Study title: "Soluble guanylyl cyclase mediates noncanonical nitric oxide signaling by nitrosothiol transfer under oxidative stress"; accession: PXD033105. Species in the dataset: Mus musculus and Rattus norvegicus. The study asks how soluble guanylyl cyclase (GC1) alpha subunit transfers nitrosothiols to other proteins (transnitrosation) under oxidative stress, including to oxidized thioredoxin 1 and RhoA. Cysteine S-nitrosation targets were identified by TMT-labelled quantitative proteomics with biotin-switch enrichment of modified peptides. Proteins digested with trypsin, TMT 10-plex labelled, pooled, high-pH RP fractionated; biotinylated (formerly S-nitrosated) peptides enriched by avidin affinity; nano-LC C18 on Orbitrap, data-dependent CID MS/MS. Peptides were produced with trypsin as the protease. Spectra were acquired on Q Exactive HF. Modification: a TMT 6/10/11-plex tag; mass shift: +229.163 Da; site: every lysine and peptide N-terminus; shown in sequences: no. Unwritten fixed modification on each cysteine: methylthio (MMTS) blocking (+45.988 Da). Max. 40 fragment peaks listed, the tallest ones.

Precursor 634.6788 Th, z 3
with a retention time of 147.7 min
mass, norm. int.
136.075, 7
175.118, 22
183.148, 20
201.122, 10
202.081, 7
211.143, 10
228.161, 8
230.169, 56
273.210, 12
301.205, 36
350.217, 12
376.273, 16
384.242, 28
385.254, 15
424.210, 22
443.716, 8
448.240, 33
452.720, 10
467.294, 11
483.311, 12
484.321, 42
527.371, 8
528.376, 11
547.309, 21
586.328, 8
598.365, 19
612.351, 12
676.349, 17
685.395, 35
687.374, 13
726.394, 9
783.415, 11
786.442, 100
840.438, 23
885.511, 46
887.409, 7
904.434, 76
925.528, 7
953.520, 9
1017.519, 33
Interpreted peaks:
mz,ion
484.32,y4
598.37,y5 +N
685.40,y6 +S
786.44,y7 +T
885.51,y8 +V
301.21,b1 +A
448.24,b2 +M(+15.99)
547.31,b3 +V
676.35,b4 +E
904.43,b7 +NGG
1017.52,b8 +L
467.29,y4-NH3
384.24,b2-CH4SO
483.31,b3-CH4SO
612.35,b4-CH4SO
726.39,b5-CH4SO
783.42,b6-CH4SO
840.44,b7-CH4SO
887.41,b7-NH3
953.52,b8-CH4SO
273.21,a1
183.15,PL-CO internal
201.12,VT internal
202.08,SN internal
211.14,PL internal
230.17,tag ion
Peptide candidates:
  AM(+15.99)VENGGLVTSNPLRV (very strong)
PTMs: oxidation on M2
Elemental formula: C78[13C]4H141N22[15N]O26S
Theoretical neutral mass: 1901.0243 Da
Explained intensity: 81%
Bonds covered: 10 of 15
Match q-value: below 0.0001
Source protein: Very long-chain specific acyl-CoA dehydrogenase, mitochondrial (Acadvl, P45953)
Residues: 640-655